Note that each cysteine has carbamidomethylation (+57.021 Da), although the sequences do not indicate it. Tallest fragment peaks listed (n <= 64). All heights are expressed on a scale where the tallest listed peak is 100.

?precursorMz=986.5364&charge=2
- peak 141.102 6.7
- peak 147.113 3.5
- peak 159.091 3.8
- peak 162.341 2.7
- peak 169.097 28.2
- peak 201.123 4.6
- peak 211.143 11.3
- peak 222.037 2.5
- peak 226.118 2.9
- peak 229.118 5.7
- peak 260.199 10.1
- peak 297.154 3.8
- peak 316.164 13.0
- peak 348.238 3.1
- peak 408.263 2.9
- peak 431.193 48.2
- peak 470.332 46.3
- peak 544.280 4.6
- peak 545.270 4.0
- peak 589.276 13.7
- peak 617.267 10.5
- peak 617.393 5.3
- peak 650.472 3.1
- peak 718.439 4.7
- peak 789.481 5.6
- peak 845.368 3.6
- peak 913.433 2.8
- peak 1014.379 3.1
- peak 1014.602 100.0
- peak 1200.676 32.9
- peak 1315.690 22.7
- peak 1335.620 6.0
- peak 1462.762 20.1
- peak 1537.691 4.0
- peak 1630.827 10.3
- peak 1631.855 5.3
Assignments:
147.113: y1
260.199: y2
470.332: y4
617.393: y5
718.439: y6
789.481: y7
1014.602: y9
1200.676: y10
1315.690: y11
1462.762: y12
229.118: b2
201.123: a2
141.102: internal PA-CO
169.097: internal PA
211.143: internal IP
226.118: internal PQ
297.154: internal PQA
316.164: internal PAF
431.193: internal PAFD
545.270: internal PQATF
617.267: internal PAFDW
159.091: immonium W
What it could be:
1) LDIPAFDWPQATFPLLK - 99%
Mods: none | Formula: C97H142N20O24 | Calculated mass: 1971.0506 Da | Precursor mass error: +3.9 ppm | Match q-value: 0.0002 | Stretches of unproven order: L1-D2, I3-A5, P9-Q10, P14-L15

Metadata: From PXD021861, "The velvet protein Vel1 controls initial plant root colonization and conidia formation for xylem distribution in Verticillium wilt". The sample was taken from Verticillium dahliae JR2. Sample details: strain: JR2; material: mycelium; medium: potato dextrose medium; time: 72 h growth; extract: GFP-Trap affinity pull-down. Proteolysis was carried out with trypsin. Run on Q Exactive HF. The peak lists were processed by MaxQuant, which moves fragments of known charge to their 1+ m/z.